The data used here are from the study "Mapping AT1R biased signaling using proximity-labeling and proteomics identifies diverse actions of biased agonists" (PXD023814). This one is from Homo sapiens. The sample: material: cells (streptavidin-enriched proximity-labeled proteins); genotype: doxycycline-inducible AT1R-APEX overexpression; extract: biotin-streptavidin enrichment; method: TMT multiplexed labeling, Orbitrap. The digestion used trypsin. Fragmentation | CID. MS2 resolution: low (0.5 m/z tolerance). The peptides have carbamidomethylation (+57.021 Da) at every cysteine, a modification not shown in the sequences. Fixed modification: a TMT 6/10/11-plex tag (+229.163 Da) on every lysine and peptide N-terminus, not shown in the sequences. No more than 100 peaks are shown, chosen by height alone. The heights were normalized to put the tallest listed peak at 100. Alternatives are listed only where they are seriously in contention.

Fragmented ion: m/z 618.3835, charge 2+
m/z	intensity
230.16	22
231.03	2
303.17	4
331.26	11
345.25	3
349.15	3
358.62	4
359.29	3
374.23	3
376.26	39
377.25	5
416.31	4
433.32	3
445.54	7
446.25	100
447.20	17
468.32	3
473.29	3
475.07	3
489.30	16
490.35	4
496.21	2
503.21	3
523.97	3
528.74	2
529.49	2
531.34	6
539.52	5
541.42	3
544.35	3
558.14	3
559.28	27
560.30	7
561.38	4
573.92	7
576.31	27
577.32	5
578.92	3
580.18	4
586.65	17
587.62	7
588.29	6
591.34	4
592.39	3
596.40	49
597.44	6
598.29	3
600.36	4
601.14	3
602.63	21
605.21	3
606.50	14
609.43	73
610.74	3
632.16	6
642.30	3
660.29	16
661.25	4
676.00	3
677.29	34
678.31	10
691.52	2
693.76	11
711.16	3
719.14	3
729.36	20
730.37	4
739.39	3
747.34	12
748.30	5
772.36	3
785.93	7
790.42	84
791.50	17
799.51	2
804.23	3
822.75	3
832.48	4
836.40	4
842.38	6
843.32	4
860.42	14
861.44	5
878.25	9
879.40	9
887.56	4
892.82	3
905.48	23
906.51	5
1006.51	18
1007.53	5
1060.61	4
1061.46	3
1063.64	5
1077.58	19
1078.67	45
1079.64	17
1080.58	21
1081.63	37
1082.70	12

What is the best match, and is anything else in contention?
TDLTSLK (prob. 99%)

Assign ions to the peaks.
376.26 y(1), 489.30 y(2), 576.31 y(3), 677.29 y(4), 790.42 y(5), 905.48 y(6), 331.26 b(1), 446.25 b(2), 559.28 b(3), 660.29 b(4), 747.34 b(5), 860.42 b(6), 887.56 y(6)-18, 642.30 b(4)-18, 729.36 b(5)-18, 842.38 b(6)-18, 303.17 a(1), 531.34 a(3), 832.48 a(6), 609.43 p-18(2+), 377.25 y(1) isotope, 447.20 b(2) isotope, 490.35 y(2) isotope, 560.30 b(3) isotope, 577.32 y(3) isotope, 661.25 b(4) isotope, 678.31 y(4) isotope, 730.37 b(5)-18 isotope, 748.30 b(5) isotope, 791.50 y(5) isotope, 843.32 b(6)-18 isotope, 861.44 b(6) isotope, 906.51 y(6) isotope